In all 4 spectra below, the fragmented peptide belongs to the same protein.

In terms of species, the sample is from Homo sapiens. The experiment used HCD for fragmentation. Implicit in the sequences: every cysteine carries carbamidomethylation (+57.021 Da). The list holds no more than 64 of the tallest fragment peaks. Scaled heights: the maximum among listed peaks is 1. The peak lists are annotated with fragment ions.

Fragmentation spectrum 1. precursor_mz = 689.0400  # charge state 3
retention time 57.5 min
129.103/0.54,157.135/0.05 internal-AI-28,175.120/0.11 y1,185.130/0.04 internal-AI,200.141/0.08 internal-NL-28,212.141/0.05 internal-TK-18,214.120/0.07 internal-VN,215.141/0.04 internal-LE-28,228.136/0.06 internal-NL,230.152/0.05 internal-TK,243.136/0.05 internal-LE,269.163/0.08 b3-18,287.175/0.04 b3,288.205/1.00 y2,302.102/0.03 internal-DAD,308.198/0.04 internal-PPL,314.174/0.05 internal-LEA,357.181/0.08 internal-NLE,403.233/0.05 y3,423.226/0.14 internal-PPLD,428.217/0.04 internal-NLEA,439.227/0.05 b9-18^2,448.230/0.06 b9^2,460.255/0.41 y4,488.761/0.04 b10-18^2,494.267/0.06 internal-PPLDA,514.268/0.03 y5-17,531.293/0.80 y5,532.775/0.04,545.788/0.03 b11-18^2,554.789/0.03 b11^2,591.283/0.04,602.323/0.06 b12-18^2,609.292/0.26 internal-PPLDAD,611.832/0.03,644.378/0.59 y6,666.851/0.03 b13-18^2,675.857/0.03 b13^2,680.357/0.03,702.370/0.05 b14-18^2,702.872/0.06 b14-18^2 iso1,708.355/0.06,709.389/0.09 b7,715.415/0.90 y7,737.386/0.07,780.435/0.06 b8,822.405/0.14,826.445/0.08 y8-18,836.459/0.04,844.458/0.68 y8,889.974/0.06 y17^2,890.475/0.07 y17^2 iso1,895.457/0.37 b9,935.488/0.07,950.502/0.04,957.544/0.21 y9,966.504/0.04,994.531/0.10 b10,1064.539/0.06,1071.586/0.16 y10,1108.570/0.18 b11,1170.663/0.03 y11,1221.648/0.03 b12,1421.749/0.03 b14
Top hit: GTKPPLDADVNLEAIAGDLR, almost certain, 99%

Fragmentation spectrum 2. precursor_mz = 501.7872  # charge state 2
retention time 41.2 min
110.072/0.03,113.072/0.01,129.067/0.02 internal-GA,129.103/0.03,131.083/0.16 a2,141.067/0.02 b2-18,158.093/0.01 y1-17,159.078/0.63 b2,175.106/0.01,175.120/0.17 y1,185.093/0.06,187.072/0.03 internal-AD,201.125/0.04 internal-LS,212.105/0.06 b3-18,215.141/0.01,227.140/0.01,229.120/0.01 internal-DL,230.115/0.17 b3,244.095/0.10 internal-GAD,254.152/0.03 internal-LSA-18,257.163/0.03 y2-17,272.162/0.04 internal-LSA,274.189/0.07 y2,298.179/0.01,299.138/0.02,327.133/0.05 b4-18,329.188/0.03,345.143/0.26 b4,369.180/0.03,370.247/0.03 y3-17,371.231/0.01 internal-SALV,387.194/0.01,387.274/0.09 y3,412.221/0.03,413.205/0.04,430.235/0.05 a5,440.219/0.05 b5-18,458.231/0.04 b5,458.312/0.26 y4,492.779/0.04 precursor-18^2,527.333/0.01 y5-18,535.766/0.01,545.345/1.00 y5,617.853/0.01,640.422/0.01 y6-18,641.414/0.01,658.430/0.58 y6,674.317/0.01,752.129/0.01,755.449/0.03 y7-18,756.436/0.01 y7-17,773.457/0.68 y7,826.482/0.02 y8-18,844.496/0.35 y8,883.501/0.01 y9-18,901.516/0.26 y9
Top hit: TGADLSALVR, almost certain, 99%

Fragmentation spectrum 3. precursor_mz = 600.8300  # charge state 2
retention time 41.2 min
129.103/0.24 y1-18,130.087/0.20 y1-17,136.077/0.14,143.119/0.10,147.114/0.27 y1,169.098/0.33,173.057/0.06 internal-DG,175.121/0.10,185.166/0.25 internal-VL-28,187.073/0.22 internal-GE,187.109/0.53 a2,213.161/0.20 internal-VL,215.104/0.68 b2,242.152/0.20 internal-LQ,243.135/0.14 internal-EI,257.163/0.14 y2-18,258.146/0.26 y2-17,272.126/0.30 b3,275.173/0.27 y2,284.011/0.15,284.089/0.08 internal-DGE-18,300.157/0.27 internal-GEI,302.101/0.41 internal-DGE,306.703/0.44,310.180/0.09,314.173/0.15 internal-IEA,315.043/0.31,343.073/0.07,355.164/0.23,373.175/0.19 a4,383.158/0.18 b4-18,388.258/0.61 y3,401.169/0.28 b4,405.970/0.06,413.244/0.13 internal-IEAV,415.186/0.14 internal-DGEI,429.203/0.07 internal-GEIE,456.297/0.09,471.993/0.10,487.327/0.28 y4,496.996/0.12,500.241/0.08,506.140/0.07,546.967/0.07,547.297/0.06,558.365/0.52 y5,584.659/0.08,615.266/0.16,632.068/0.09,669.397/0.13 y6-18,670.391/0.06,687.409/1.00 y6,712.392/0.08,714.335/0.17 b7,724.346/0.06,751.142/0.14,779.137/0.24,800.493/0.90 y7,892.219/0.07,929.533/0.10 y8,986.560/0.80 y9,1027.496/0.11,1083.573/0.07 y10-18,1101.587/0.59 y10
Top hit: VDGEIEAVLQK, almost certain, 99%

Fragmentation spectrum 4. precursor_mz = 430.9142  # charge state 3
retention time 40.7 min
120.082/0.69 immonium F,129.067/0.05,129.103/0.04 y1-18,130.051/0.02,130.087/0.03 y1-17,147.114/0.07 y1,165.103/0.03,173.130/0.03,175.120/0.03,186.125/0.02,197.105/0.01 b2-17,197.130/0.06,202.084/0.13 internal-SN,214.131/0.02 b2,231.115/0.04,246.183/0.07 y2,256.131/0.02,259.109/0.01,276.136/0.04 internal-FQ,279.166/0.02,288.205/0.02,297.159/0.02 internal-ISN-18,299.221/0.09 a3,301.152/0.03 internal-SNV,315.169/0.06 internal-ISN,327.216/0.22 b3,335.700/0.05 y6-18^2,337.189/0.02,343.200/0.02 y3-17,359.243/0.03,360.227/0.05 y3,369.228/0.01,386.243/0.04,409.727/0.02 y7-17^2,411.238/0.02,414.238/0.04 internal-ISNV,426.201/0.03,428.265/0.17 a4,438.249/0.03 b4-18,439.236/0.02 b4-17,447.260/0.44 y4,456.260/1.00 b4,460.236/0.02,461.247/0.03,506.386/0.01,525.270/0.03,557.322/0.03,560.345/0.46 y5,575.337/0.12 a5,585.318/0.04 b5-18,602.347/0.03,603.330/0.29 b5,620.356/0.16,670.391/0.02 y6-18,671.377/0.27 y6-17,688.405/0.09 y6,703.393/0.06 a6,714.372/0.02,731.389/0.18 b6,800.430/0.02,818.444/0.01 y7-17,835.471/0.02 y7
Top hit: RGLEFQISNVK, almost certain, 99%

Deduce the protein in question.
Nuclear valosin-containing protein-like (NVL, O15381).

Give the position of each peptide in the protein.
VDGEIEAVLQK (238-248), RGLEFQISNVK (253-263), GTKPPLDADVNLEAIAGDLR (765-784), TGADLSALVR (789-798).

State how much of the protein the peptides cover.
Together they cover 52 out of 856 residues (6%).